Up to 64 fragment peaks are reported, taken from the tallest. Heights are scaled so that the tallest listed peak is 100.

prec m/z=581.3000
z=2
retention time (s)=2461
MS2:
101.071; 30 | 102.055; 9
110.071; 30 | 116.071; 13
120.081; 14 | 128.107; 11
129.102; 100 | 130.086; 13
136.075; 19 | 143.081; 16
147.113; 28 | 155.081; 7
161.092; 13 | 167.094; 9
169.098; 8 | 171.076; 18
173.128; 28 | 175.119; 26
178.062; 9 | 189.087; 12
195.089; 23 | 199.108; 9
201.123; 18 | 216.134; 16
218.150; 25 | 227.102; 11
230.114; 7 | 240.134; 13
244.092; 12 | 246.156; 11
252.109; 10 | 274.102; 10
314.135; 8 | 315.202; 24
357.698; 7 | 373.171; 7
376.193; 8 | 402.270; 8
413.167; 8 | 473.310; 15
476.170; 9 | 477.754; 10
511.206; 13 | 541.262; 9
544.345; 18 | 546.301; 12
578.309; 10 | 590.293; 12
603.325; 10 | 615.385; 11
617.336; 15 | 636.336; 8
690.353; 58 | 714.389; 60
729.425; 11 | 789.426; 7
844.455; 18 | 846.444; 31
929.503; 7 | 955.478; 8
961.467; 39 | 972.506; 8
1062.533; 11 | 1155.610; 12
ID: VTDGVSNINSR
Confidence: 99%
Mods: none
Monoisotopic mass: 1160.5786 Da
Precursor mass error: +5.9 ppm
Explained intensity: 25%
Bonds covered: 8 of 10
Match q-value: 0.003
Fragment ions: 690.353 (y6), 961.467 (y9), 846.444 (y8), 173.128 (a2), 175.119 (y1), 201.123 (b2), 1062.533 (y10), 274.102 (internal TDG), 603.325 (y5), 541.262 (b6-18), 376.193 (y3), 373.171 (b4), 789.426 (y7)

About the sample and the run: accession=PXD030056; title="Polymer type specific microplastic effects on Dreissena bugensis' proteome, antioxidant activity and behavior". organism=Dreissena rostriformis bugensis. Conditions of this sample: material: digestive gland. Protease for the digest: trypsin. Note that the instrument was Q Exactive HF-X.